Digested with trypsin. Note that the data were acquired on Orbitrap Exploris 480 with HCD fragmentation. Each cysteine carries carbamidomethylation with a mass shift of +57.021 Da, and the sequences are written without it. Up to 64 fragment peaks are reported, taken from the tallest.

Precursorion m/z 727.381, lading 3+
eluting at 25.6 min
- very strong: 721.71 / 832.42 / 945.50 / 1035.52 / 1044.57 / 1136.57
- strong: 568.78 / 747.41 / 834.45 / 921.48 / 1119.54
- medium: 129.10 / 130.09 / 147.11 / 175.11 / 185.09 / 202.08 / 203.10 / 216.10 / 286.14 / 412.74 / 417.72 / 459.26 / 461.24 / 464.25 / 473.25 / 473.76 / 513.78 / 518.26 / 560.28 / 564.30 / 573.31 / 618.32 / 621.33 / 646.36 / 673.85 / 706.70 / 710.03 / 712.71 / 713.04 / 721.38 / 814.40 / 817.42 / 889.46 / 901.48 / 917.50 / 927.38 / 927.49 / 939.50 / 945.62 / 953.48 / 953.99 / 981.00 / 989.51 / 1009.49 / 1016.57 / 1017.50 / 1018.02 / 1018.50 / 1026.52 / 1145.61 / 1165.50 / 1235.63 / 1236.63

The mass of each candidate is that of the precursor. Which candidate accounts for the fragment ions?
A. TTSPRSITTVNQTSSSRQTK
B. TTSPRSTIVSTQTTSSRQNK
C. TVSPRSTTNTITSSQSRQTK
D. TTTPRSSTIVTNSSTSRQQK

Option D, TTTPRSSTIVTNSSTSRQQK. The number of matched b and y ions is 11 for A, 6 for B, 9 for C and 25 for D.

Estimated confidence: very high, 99%
Fragment annotation: y1 (147.11), y5 (646.36), y6 (747.41), y7 (834.45), y7(2+) (417.72), y8 (921.48), y8(2+) (461.24), y9 (1035.52), y9(2+) (518.26), y10 (1136.57), y10(2+) (568.78), y11 (1235.63), y11(2+) (618.32), y18(2+) (989.51), b2 (203.10), b8 (832.42), b9 (945.50), b9(2+) (473.25), b10 (1044.57), b11 (1145.61), b11(2+) (573.31), b13(2+) (673.85), b17(2+) (889.46), b18(2+) (953.48), b19(2+) (1017.50), y1-18 (129.10), y1-17 (130.09), y7-17 (817.42), y9-17 (1018.50), y10-17 (1119.54), y10-17(2+) (560.28), y18-17(2+) (981.00), b2-18 (185.09), b3-18 (286.14), b8-18 (814.40), b9-18 (927.49), b9-18(2+) (464.25), b10-18(2+) (513.78), b11-18(2+) (564.30), b12-18(2+) (621.33), a2 (175.11), a9 (917.50), a10 (1016.57), prec-18(3+) (721.38), prec-17(3+) (721.71), NS internal (202.08), TN internal (216.10), b18(2+) iso1 (953.99), y11 iso1 (1236.63)